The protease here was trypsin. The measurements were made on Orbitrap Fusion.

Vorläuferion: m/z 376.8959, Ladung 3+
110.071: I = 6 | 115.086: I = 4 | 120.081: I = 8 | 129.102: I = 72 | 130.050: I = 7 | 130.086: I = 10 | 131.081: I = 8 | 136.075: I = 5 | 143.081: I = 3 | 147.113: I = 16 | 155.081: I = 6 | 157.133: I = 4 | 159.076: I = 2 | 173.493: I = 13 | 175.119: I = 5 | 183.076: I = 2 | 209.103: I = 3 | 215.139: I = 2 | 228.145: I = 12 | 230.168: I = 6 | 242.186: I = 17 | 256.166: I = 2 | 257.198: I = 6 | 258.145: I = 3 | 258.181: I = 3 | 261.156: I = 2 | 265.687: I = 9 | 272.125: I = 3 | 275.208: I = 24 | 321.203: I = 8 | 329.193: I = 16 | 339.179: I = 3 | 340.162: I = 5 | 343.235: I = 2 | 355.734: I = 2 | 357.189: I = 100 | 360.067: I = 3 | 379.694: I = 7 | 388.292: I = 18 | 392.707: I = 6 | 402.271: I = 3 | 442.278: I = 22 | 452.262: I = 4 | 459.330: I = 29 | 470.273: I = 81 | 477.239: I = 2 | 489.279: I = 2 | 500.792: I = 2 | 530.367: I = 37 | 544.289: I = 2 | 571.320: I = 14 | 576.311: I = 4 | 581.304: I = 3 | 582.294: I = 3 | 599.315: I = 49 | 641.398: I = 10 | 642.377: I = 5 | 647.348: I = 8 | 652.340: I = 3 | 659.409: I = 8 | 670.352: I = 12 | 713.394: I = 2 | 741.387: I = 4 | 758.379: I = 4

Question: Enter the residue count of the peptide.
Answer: 10 residues.

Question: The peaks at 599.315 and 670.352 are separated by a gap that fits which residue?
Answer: The match is alanine (A): gap 71.037, residue mass 71.037.

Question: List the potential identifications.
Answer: RAELEAALKK 99%

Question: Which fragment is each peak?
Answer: int(AA-CO) 115.086; y1-H2O 129.102; y1-NH3 130.086; int(AA) 143.081; y1 147.113; b2 228.145; y4++ 230.168; int(LK) 242.186; int(AAL) 256.166; y2-H2O 257.198; y2-NH3 258.181; y5++ 265.687; int(EAA) 272.125; y2 275.208; y6-H2O++ 321.203; a3 329.193; b3-H2O 339.179; b3-NH3 340.162; b3 357.189; y3 388.292; a4 442.278; b4-H2O 452.262; y4 459.330; b4 470.273; y5 530.367; a5 571.320; b5-H2O 581.304; b5-NH3 582.294; b5 599.315; y6-H2O 641.398; y6-NH3 642.377; b6-H2O 652.340; y6 659.409; b6 670.352; a7 713.394; b7 741.387

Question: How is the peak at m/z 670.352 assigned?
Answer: The identity of the m/z 670.352 peak is b6: the first 6 residues (RAELEA), charge 1+.